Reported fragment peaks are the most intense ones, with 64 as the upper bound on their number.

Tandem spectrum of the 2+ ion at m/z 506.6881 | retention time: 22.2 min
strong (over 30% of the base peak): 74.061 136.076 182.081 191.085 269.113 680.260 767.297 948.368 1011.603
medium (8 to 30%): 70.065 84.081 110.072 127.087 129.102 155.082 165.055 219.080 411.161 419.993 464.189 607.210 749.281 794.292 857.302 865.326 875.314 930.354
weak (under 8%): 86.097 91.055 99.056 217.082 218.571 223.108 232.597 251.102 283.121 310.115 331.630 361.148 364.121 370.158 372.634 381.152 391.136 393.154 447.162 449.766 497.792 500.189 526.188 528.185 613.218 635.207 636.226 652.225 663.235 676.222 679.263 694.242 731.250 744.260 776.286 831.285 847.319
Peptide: M(+15.99)ADGHTDSY (confident)
Formula: C40H57N11O18S | Precursor mass error: +1.3 ppm | Explained intensity: 55% | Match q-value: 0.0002 | Protein match: Liprin-alpha-1 (PPFIA1, Q13136) | Position in protein: 538-546 | Measured neutral mass: 1011.362 Da | Stretches of unproven order: T6-D7
Peak assignments:
T immonium: 74.06
H immonium: 110.07
Y immonium: 136.08
b_2-CH4SO: 155.08
y_1: 182.08
a_2: 191.09
b_2: 219.08
y_2-H2O: 251.10
y_2: 269.11
DGH internal: 310.12
b_7^2: 372.63
ADGH internal: 381.15
b_4: 391.14
DGHT internal: 411.16
b_5-CH4SO: 464.19
a_5: 500.19
b_5: 528.19
y_6: 679.26
b_7-CH4SO: 680.26
b_7: 744.26
b_8-CH4SO: 767.30
y_7-H2O: 776.29
y_7: 794.29
b_8: 831.29
y_8-H2O: 847.32
y_8: 865.33

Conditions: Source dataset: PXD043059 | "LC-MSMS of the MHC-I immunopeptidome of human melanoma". The sample was taken from Homo sapiens. Conditions of this sample: extract: MHC class I immunoprecipitated peptides. Keep in mind that nobody digested this sample with a protease before measuring it. Analysis was carried out on orbitrap.